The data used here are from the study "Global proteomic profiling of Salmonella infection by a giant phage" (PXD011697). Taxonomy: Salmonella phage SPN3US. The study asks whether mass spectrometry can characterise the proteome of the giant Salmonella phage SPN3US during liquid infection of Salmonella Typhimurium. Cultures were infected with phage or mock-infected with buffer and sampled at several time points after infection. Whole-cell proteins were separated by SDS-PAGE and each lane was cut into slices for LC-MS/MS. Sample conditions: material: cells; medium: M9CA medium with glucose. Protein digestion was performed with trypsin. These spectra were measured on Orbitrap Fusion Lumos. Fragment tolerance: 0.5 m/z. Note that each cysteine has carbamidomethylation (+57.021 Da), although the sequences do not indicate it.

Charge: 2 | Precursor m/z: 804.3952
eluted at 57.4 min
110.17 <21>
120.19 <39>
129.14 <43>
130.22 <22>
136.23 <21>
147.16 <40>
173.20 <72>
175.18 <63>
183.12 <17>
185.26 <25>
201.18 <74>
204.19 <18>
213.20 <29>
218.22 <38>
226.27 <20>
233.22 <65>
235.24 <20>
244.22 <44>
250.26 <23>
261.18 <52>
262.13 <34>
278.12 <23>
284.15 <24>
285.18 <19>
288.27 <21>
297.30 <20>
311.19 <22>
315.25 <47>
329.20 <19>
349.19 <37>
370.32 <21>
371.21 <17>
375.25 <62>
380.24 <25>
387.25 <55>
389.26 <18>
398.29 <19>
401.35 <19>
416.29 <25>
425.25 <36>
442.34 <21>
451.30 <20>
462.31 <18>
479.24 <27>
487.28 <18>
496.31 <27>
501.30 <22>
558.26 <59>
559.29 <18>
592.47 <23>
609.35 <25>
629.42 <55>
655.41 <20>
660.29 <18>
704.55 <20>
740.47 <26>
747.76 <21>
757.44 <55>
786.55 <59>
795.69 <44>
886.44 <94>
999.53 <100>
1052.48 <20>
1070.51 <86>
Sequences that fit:
1) IFNYALEQAGNPDR, secure
Formula: C71H106N20O23
Theoretical neutral mass: 1606.7740 Da
Explained intensity: 41%
Backbone bonds with an ion: 11 of 13
Observed mass: 1606.776 Da
Order not fixed by the main ion series: I1-F2, P12-D13
Fragment assignments:
- y9, 999.53
- y8, 886.44
- y10, 1070.51
- a2, 233.22
- y1, 175.18
- b3, 375.25
- y5, 558.26
- y7, 757.44
- y6, 629.42
- y3, 387.25
- b2, 261.18
- p-H2O 2+, 795.69
- imm(F), 120.19
- b5, 609.35
- y4, 501.30
- imm(Y), 136.23
- y5 isotope, 559.29